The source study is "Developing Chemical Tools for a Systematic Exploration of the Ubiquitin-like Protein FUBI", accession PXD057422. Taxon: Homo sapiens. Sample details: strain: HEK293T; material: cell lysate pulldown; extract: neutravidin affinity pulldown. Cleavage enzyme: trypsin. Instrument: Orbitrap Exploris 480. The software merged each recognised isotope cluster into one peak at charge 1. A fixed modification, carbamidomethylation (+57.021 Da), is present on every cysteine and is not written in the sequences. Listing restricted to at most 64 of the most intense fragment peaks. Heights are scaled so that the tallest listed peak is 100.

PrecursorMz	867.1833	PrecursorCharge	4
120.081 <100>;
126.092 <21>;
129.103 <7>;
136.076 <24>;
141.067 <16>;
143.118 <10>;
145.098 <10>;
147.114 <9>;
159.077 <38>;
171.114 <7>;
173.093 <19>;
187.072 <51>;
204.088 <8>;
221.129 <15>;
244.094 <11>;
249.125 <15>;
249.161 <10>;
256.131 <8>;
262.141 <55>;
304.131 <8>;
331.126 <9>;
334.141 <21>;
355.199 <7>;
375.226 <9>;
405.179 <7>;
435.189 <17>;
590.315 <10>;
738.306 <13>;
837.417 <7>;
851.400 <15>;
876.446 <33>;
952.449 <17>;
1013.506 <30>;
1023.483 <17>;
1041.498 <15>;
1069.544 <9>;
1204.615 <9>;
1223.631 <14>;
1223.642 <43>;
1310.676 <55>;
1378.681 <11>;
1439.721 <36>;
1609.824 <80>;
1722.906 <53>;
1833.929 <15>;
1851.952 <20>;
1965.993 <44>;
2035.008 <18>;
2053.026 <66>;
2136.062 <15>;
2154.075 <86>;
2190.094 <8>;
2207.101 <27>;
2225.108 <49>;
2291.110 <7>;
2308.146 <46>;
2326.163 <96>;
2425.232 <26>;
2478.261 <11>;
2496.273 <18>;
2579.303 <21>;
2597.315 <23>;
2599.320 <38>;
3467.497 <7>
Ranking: unknown